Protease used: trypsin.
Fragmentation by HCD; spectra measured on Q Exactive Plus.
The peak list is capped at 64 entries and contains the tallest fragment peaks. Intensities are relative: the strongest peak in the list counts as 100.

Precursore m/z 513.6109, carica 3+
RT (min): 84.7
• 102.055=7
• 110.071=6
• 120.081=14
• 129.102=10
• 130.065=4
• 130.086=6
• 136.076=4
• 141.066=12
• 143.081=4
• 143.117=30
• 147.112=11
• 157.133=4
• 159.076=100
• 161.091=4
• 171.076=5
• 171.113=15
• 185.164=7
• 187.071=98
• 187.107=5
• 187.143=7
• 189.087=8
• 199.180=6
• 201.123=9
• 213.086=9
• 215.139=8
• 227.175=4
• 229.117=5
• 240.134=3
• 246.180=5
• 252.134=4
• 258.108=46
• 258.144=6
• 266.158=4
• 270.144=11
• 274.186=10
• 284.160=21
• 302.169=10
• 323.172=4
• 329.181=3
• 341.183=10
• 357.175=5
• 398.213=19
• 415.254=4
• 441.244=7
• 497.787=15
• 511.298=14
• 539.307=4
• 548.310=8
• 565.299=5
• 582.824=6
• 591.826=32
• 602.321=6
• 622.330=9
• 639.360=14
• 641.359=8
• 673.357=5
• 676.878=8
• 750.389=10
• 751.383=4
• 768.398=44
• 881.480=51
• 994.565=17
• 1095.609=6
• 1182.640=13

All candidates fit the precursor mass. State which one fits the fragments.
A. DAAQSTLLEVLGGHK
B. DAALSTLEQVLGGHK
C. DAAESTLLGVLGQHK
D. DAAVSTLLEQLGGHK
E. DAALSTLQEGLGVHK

D fits best. Counting the matched b and y ions gives 7 for A, 7 for B, 5 for C, 18 for D and 5 for E.

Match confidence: 99%
Explained peaks: imm E 102.055 | imm H 110.071 | y(1)-H2O+ 129.102 | y(1)-NH3+ 130.086 | int. AA 143.081 | int. AV-CO 143.117 | y(1)+ 147.112 | a(2)+ 159.076 | int. ST-CO 161.091 | int. ST-H2O 171.076 | int. AV 171.113 | b(2)+ 187.071 | int. VS 187.107 | int. TL-CO 187.143 | int. ST 189.087 | int. LL-CO 199.180 | int. TL 215.139 | int. LL 227.175 | int. AVS-H2O 240.134 | b(3)+ 258.108 | int. AVS 258.144 | y(2)-H2O+ 266.158 | int. STL-H2O 284.160 | int. STL 302.169 | a(4)+ 329.181 | b(4)+ 357.175 | y(4)+ 398.213 | int. STLL 415.254 | y(8)++ 441.244 | y(9)++ 497.787 | y(5)+ 511.298 | y(10)-H2O++ 539.307 | y(10)++ 548.310 | y(11)-H2O++ 582.824 | y(11)++ 591.826 | y(6)-NH3+ 622.330 | y(6)+ 639.360 | y(12)++ 641.359 | y(13)++ 676.878 | y(7)-H2O+ 750.389 | y(7)+ 768.398 | y(8)+ 881.480 | y(9)+ 994.565 | y(10)+ 1095.609 | y(11)+ 1182.640